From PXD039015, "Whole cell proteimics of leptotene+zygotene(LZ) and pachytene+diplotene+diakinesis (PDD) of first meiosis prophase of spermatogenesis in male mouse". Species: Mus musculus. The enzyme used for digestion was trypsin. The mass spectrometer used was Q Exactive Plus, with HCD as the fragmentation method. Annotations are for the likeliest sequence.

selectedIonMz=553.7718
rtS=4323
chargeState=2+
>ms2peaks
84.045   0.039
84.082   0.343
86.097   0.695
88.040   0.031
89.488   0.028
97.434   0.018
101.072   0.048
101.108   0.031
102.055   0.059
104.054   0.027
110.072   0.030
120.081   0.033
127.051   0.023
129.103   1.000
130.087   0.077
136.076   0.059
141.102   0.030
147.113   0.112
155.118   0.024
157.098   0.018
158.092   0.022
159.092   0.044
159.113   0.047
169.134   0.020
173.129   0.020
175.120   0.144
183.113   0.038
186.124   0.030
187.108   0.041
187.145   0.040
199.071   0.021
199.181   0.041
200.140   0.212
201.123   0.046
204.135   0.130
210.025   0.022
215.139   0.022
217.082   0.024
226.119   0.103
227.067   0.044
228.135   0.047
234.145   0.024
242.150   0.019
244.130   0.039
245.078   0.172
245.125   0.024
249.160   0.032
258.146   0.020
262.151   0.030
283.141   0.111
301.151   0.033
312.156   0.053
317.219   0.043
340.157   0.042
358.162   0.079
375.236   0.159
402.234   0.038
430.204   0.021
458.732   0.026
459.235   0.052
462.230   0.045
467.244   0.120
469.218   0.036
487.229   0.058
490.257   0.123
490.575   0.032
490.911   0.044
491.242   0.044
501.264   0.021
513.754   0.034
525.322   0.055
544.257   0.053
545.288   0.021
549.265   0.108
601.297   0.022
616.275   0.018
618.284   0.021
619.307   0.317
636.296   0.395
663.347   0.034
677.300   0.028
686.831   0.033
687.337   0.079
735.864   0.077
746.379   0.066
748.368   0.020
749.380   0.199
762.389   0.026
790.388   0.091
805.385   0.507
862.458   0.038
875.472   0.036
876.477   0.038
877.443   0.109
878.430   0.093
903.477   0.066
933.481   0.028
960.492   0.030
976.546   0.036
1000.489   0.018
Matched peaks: 84.045 = imm E-H2O | 86.097 = imm L/I | 88.040 = imm D | 102.055 = a(1) | 158.092 = y(1)-NH3 | 175.120 = y(1) | 217.082 = a(2) | 227.067 = b(2)-H2O | 245.078 = b(2) | 358.162 = b(3) | 462.230 = y(4) | 549.265 = y(5) | 618.284 = y(6)-H2O | 636.296 = y(6) | 749.380 = y(7) | 862.458 = y(8)
Plausible peptides:
1) EDIISSGTER (0.95)
Chemical formula: C44H75N13O20
Error: +3.5 ppm
Intensity explained: 26%
Bond coverage: 6 of 9
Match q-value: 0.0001
Precursor neutral mass: 1105.529 Da
Residues the ladder does not order: E1-D2, G7-E9
Looks chimeric with: GDKWEDLSR, charge 2, m/z 553.27; its peaks: 262.151 = y(2) | 301.151 = b(3) | 375.236 = y(3) | 487.229 = b(4) | 616.275 = b(5) | 619.307 = y(5) | 805.385 = y(6) | 933.481 = y(7)